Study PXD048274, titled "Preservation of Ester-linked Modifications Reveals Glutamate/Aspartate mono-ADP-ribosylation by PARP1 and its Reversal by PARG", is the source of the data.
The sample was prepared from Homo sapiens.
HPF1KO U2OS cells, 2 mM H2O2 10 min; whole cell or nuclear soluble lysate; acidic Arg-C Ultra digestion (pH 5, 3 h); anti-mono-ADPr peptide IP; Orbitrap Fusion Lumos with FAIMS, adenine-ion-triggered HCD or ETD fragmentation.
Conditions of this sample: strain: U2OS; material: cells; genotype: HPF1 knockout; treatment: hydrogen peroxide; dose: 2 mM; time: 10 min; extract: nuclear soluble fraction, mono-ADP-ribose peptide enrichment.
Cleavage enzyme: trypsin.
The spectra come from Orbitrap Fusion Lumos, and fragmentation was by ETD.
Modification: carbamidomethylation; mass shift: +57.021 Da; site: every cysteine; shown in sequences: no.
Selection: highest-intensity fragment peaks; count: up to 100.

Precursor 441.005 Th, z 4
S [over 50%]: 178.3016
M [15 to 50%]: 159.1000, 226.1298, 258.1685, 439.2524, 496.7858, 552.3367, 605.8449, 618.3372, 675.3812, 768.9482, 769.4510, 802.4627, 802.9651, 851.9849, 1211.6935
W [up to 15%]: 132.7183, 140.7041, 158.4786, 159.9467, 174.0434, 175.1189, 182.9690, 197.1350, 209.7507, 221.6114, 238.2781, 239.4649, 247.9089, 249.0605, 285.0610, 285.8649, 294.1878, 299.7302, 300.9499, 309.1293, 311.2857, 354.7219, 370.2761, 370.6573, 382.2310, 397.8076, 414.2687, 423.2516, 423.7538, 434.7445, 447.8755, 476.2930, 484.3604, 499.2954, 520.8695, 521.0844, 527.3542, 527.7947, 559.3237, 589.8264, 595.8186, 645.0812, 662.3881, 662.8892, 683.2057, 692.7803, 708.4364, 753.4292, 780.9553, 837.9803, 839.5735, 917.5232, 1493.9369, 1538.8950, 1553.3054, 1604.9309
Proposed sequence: AHRGLRHFWGLRVR
Est. probability: 0.99
Mods: none
Chemical formula: C80H125N31O15
Explained intensity: 53%
Organism: Homo sapiens
Precursor neutral mass: 1759.991 Da
Residues whose order the peaks leave open: A1-H2
Assigned peaks: 175.1189 = y1+, 159.1000 = z1+, 258.1685 = z2+, 414.2687 = z3+, 527.3542 = z4+, 917.5232 = z7+, 527.7947 = z8++, 605.8449 = z9++, 662.3881 = z10++, 768.9482 = z12++, 226.1298 = c2+, 382.2310 = c3+, 439.2524 = c4+, 552.3367 = c5+, 708.4364 = c6+, 354.7219 = c6++, 423.2516 = c7++, 496.7858 = c8++, 589.8264 = c9++, 618.3372 = c10++, 802.4627 = c13++, 1211.6935 = z9+H+, 423.7538 = c7++ isotope, 662.8892 = z10++ isotope, 769.4510 = z12++ isotope, 802.9651 = c13++ isotope